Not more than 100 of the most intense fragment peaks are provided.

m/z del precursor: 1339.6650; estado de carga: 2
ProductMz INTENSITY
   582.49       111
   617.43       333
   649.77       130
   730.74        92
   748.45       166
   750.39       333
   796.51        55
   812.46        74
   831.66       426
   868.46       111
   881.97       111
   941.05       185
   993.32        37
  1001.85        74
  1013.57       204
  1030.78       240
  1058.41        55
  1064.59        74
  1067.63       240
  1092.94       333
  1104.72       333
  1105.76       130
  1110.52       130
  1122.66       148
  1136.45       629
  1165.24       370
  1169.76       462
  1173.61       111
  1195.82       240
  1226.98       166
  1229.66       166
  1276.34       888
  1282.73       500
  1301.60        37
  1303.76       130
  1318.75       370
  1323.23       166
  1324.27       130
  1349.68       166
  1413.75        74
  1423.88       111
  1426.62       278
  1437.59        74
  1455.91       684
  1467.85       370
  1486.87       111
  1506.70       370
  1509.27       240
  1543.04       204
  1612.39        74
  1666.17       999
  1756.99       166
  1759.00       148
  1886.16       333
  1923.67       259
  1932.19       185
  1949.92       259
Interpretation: ESGDGTVFETLSILGNNITIGGVDNR (prob. 0.90)
Elemental formula: C113H184N32O43
Theoretical neutral mass: 2677.3195 Da
Precursor mass error: -1.5 ppm
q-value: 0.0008
Residues whose order the peaks leave open: E1-F8, T10-L11, N16-I18, G21-R26
Assignments:
- 617.43: y6
- 730.74: y7
- 831.66: y8
- 1229.66: y12
- 1455.91: y14
- 1543.04: y15
- 1756.99: y17
- 1886.16: y18
- 1136.45: b11
- 1506.70: b15
- 1318.75: b13-H2O

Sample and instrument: Species listed for the study: Bathymodiolus thermophilus and Bathymodiolus azoricus. Experimental condition: material: gill tissue. Enzymatic digestion was performed using trypsin. MS2 resolution: low (0.5 m/z tolerance).